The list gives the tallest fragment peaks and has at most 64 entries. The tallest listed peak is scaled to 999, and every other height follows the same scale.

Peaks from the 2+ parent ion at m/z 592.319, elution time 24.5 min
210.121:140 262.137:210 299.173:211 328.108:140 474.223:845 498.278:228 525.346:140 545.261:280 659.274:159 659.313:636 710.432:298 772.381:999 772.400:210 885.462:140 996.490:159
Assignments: y2 262.137; y4 474.223; y5 545.261; y6 659.313; y7 772.381; y8 885.462; b3 299.173; b5 525.346; b7 710.432; y9-NH3 996.490
ID: VAQLLNAPDDK (99%)
Elemental formula: C51H86N14O18
Calculated mass: 1182.6245 Da
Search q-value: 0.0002
Stretches of unproven order: V1-Q3, P8-D9, D10-K11

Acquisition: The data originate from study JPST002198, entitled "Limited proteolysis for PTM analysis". A mycobacterial DNA-binding protein with a long lysine-rich intrinsically disordered region was analysed for post-translational modifications by limited trypsin proteolysis. The native mycobacterial protein was compared with a recombinant version expressed in E. coli, which lacked the lysine methylation. Digestion enzyme: trypsin. Instrument for these spectra: TripleTOF 5600.